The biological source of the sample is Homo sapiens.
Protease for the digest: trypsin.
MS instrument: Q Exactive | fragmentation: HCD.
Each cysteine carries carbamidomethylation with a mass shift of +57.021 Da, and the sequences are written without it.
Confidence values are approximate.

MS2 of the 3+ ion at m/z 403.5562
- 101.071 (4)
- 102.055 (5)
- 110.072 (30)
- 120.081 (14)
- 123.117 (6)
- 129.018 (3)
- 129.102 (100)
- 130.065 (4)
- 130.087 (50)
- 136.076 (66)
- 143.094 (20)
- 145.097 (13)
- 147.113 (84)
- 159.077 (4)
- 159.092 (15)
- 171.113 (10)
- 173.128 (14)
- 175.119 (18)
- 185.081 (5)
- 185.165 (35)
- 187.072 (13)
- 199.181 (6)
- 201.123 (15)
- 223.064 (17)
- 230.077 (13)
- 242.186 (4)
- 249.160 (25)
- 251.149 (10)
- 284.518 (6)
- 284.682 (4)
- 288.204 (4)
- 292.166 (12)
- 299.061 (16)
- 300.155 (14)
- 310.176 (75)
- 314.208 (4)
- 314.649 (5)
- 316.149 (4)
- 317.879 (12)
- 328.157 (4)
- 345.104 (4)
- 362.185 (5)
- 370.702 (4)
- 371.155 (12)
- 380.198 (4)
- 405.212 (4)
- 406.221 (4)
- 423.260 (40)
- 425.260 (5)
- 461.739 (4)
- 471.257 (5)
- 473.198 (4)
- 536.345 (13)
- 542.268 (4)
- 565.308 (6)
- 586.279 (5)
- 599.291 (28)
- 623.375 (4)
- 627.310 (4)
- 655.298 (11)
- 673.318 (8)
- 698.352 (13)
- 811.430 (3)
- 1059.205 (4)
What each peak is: 147.113 y1 +K | 310.176 y2 +Y | 423.260 y3 +L | 536.345 y4 +L | 623.375 y5 +S | 242.186 b2 +LK | 471.257 b4 +ND | 586.279 b5 +D | 673.318 b6 +S | 129.102 y1-H2O | 130.087 y1-NH3 | 292.166 y2-H2O | 655.298 b6-H2O | 328.157 b6-H2O^2 | 314.208 int. SLL | 316.149 int. DSL | 345.104 int. NDD | 473.198 int. KNDD | 136.076 imm. Y
Sequences that fit:
- LKNDDSLLYK: 99%
Mods: none
Molecular formula: C54H89N13O18
Mass error: +1.6 ppm
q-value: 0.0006